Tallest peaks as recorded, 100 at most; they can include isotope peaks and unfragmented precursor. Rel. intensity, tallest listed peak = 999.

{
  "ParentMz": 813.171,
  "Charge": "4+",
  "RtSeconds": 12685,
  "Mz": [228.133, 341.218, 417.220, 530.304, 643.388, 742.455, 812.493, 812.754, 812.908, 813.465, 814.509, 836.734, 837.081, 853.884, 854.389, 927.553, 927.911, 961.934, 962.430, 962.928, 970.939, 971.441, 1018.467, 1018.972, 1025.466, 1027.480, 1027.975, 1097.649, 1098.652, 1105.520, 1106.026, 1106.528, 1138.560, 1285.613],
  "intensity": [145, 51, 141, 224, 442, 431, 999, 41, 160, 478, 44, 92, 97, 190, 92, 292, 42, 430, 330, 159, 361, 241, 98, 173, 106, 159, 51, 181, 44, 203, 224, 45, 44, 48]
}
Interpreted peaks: 417.220: y4 | 530.304: y5 +L | 643.388: y6 +I | 742.455: y7 +V | 1097.649: y11 | 853.884: b17++ | 970.939: b19++ +FS | 1027.480: b20++ +L | 1105.520: b22++ +VG | 836.734: b25+++ +INA | 961.934: b19-H2O++ | 1018.467: b20-H2O++ | 1018.972: b20-NH3++ | 228.133: int. IN | 341.218: int. ILN | 854.389: b17++ 13C | 962.430: b19-H2O++ 13C | 962.928: b19-H2O++ 13C2 | 971.441: b19++ 13C | 1027.975: b20++ 13C | 1098.652: y11 13C | 1106.026: b22++ 13C | 1106.528: b22++ 13C2
Peptide: GVTVGHNAMLHGC(cam)TVGDFSLVGINAVILNGAR
Estimated probability: 0.90
Close rivals: nothing close
Modifications: carbamidomethylation on C13
Explained intensity: 66%
Protein's organism: Pseudomonas putida

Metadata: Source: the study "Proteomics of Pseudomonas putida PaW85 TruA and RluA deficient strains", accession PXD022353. Organism: Pseudomonas putida KT2440. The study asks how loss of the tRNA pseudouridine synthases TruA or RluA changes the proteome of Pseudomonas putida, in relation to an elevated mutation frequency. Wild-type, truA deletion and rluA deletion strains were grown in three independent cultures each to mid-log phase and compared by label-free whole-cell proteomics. The sample: strain: PaW85 (KT2440 isogenic); material: whole cells; genotype: wild type; medium: M9 glucose + casamino acids; time: mid-log phase. Enzymatic digestion was performed using trypsin. Spectra from LTQ Orbitrap XL.